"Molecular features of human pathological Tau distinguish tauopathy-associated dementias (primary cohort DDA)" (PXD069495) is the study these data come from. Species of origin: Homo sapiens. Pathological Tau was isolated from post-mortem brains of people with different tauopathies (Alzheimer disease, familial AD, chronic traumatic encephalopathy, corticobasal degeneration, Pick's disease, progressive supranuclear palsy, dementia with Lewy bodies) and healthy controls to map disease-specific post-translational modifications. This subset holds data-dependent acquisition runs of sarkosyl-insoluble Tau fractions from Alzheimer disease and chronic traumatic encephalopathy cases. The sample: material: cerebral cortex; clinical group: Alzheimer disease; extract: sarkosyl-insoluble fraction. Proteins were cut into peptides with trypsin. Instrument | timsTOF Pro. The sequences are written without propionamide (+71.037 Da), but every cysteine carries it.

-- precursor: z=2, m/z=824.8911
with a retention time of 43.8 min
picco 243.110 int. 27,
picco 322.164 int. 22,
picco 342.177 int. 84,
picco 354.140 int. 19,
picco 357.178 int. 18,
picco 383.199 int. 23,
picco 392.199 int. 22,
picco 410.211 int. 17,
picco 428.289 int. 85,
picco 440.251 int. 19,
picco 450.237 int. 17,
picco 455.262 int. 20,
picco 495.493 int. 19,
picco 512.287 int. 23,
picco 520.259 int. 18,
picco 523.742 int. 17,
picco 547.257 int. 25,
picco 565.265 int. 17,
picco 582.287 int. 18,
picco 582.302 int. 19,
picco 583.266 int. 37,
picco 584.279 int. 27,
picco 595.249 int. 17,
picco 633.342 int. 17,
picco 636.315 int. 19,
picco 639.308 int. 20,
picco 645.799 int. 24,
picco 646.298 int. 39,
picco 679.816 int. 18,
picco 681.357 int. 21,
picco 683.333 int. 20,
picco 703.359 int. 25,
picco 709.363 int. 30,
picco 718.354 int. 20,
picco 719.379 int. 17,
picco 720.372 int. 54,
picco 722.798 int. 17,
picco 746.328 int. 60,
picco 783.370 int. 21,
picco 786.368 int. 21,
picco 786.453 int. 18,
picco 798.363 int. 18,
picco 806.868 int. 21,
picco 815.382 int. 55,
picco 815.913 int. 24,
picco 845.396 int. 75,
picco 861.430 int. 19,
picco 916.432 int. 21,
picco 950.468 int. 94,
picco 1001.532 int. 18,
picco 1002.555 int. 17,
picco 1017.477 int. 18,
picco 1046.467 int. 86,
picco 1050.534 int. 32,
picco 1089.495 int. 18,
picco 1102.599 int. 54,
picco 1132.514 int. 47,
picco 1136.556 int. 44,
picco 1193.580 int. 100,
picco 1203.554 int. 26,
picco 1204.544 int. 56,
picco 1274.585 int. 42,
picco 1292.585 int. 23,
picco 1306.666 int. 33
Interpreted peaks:
357.178 → b4-H2O
583.266 → y4
679.816 → y12-NH3^2
746.328 → y5
786.368 → b9-H2O
845.396 → y6
916.432 → y7
1017.477 → y8
1132.514 → y9
1203.554 → y10
1274.585 → y11
Candidate: SSVTAADTAVYYCAR
Match probability: 99%
Mods: only the fixed ones | Chemical formula: C70H109N19O25S | Calculated monoisotopic mass: 1647.7563 Da | Neutral mass: 1647.768 Da | Termini: one end was not made by the enzyme